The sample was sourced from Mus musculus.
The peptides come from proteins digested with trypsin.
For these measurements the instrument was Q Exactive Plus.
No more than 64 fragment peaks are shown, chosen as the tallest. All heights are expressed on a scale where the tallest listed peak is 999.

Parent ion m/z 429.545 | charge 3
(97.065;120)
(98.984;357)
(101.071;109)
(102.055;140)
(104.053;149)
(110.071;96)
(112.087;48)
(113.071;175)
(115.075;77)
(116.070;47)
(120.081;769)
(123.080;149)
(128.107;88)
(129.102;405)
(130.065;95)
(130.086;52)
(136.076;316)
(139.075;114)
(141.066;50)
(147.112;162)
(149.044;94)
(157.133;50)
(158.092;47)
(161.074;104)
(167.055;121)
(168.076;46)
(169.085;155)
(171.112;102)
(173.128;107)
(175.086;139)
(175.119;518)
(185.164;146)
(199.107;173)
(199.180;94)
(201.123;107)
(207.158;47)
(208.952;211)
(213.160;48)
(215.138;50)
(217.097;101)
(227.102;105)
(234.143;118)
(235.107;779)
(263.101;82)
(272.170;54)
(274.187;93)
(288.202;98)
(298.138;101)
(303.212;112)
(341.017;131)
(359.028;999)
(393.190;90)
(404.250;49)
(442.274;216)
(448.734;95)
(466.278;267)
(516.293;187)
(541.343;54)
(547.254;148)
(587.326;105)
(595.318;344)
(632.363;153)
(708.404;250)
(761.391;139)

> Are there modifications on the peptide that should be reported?
No, nothing to report.

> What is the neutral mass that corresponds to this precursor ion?
1285.613 Da, the result of (m/z minus 1.00728) times 3.

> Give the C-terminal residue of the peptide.
It is arginine (R).

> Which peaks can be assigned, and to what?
{"y1+ +R": 175.12, "y2+ +K": 303.21, "y3+ +Y": 466.28, "y4+ +E": 595.32, "y5+ +L": 708.40, "y7++ +GM": 448.73, "b2+ +DF": 263.10, "y1-NH3+": 158.09, "a2+": 235.11, "Q immonium": 101.07, "E immonium": 102.06, "M immonium": 104.05, "R-NH3 immonium": 112.09, "F immonium": 120.08, "Y immonium": 136.08}

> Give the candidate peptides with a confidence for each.
DFQGMLEYKR, probability 0.99

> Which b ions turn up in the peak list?
b2.

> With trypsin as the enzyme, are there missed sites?
1 skipped, after K9.

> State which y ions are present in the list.
y1, y2, y3, y4, y5 and y7.

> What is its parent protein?
Unconventional myosin-Va (Myo5a, Q99104), residues 1470 to 1479.